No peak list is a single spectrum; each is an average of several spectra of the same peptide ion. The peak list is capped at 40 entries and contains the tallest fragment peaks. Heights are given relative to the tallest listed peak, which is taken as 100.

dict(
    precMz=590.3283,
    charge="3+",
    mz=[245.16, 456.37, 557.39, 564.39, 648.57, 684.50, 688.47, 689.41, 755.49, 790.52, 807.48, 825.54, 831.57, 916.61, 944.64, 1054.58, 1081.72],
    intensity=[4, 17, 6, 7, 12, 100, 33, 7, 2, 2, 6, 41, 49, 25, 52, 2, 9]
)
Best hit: RLSVLDFLHNQLADK, probability 0.90
Calculated monoisotopic mass: 1767.9632 Da
Intensity explained: 95%
Matched peaks: 688.47 is y6, 825.54 is y7, 456.37 is b4, 684.50 is b6, 831.57 is b7, 944.64 is b8, 1081.72 is b9, 245.16 is y2-NH3, 557.39 is y5-NH3, 648.57 is y11-H2O^2, 916.61 is a8, 689.41 is y6 13C

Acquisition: The biological material was derived from Zea mays. Ion dissociation was performed by HCD. Expect fragment mass errors of up to 0.5 m/z.